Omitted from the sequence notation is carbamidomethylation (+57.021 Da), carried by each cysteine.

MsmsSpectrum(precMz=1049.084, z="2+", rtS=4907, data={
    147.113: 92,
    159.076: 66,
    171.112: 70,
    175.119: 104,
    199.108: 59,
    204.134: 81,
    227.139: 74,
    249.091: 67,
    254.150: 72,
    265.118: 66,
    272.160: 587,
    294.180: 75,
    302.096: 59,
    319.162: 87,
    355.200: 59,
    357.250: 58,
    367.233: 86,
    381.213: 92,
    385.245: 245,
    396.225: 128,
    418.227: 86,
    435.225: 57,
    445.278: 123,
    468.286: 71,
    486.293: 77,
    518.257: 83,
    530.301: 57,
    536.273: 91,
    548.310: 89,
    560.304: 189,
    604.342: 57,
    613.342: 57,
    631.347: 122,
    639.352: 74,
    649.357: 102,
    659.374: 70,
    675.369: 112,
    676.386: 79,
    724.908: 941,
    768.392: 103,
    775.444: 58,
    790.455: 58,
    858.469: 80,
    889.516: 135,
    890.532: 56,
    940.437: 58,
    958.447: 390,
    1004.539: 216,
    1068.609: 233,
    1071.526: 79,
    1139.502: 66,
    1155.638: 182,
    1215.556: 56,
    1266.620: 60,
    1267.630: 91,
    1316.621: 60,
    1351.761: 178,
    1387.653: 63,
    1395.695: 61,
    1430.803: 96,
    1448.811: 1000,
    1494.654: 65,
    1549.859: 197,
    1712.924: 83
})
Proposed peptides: {"SALLYTPPVSPLAQVN(deam)GQIK": 0.99}
Modifications: deamidation on N16 | Chemical formula: C96H157N23O29 | Theoretical neutral mass: 2096.1518 Da | Matched intensity: 63% | Bonds covered: 13 of 19 | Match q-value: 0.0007 | Taxon: Ectocarpus siliculosus | Order taken from the database: S1-A2, P8-V9, P11-L12, A13-Q14, G17-I19
Annotation: 147.11 [y1] | 445.28 [y4] | 560.30 [y5] | 659.37 [y6] | 858.47 [y8] | 1068.61 [y10] | 1155.64 [y11] | 1351.76 [y13] | 676.39 [y13(2+)] | 1448.81 [y14] | 724.91 [y14(2+)] | 1549.86 [y15] | 1712.92 [y16] | 159.08 [b2] | 272.16 [b3] | 385.25 [b4] | 548.31 [b5] | 649.36 [b6] | 1430.80 [y14-18] | 254.15 [b3-18] | 367.23 [b4-18] | 530.30 [b5-18] | 631.35 [b6-18] | 357.25 [a4] | 171.11 [internal TP-28] | 199.11 [internal TP] | 265.12 [internal YT] | 294.18 [internal PPV] | 381.21 [internal PPVS]

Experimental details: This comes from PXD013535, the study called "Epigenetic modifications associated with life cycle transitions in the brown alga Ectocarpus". Sample source (organism): Ectocarpus siliculosus. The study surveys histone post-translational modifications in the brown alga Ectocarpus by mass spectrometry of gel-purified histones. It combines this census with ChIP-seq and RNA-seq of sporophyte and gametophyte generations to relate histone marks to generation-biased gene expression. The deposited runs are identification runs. Conditions of this sample: strain: Ec32; material: histones from isolated nuclei; extract: acid-extracted histones, SDS-PAGE gel band, protease digest. Enzymatic digestion was performed using trypsin. Acquired on Q Exactive HF-X with HCD.